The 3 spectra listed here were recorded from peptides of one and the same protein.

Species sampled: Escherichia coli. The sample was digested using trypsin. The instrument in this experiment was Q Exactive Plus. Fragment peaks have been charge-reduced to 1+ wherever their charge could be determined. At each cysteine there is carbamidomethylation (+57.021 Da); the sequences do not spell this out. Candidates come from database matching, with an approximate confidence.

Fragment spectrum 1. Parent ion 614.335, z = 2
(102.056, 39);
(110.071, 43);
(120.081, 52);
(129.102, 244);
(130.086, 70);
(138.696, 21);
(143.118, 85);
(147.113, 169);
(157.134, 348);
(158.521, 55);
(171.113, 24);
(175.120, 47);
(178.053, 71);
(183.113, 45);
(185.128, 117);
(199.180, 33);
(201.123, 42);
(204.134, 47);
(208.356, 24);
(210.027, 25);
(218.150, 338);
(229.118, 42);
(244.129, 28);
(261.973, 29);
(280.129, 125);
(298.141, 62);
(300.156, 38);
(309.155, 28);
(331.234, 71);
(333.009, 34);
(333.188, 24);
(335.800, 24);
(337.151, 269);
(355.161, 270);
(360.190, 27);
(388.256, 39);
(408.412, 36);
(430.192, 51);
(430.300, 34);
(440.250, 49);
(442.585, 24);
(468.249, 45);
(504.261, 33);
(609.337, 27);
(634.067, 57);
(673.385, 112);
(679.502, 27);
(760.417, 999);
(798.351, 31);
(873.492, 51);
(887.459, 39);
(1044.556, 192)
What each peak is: [(147.113, "y1"), (218.150, "y2"), (331.234, "y3"), (430.300, "y4"), (673.385, "y6"), (760.417, "y7"), (873.492, "y8"), (298.141, "b3"), (355.161, "b4"), (468.249, "b5"), (798.351, "b8"), (129.102, "y1-H2O"), (130.086, "y1-NH3"), (201.123, "y2-NH3"), (280.129, "b3-H2O"), (337.151, "b4-H2O"), (183.113, "a2"), (440.250, "a5"), (143.118, "internal-GL-CO"), (157.134, "internal-IA-CO"), (171.113, "internal-GL"), (185.128, "internal-IA"), (229.118, "internal-EV"), (244.129, "internal-VSG"), (430.192, "internal-SNEV"), (102.056, "E immonium")]
What it could be:
- (-17.03)-QVSGLSNEVIAK [high]

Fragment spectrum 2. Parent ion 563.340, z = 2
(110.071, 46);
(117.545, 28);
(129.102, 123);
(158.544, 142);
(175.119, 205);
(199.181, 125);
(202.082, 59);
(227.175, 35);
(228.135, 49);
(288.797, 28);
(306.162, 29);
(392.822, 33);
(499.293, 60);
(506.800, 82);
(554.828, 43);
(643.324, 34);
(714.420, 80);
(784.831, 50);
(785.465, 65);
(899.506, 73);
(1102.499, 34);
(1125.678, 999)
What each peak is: [(175.119, "y1"), (714.420, "y7"), (785.465, "y8"), (899.506, "y9"), (506.800, "y10 2+"), (227.175, "b2"), (499.293, "b5"), (199.181, "a2"), (554.828, "prec-NH3 2+"), (1125.678, "prec")]
What it could be:
- ILNASKGPAVR [high]

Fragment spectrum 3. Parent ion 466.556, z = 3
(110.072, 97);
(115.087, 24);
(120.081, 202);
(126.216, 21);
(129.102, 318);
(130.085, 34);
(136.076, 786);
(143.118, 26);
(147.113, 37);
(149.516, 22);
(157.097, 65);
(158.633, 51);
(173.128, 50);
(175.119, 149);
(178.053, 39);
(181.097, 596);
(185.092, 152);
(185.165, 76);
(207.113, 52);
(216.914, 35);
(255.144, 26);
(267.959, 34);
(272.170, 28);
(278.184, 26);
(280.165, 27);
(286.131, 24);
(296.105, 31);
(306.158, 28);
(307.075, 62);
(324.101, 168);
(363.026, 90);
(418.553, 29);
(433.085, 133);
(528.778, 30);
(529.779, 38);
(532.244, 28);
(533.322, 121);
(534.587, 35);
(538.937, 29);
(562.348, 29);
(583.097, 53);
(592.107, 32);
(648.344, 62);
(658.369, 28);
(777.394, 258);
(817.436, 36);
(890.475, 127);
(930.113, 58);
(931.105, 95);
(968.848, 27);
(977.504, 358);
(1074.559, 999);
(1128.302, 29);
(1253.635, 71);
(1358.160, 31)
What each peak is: [(175.119, "y1"), (306.158, "y2"), (533.322, "y4"), (648.344, "y5"), (777.394, "y6"), (890.475, "y7"), (977.504, "y8"), (1074.559, "y9"), (324.101, "b2"), (528.778, "y9-H2O 2+"), (296.105, "a2"), (157.097, "internal-PS-CO"), (185.092, "internal-PS"), (136.076, "Y immonium")]
What it could be:
- YCPSIEDKVMR [high]

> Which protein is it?
tRNA uridine 5-carboxymethylaminomethyl modification enzyme MnmG (mnmG, Q8XAY0).

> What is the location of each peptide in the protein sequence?
ILNASKGPAVR (83-93), YCPSIEDKVMR (276-286), QVSGLSNEVIAK (578-589).

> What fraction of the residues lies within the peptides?
Covered residues: 34/629 (5%).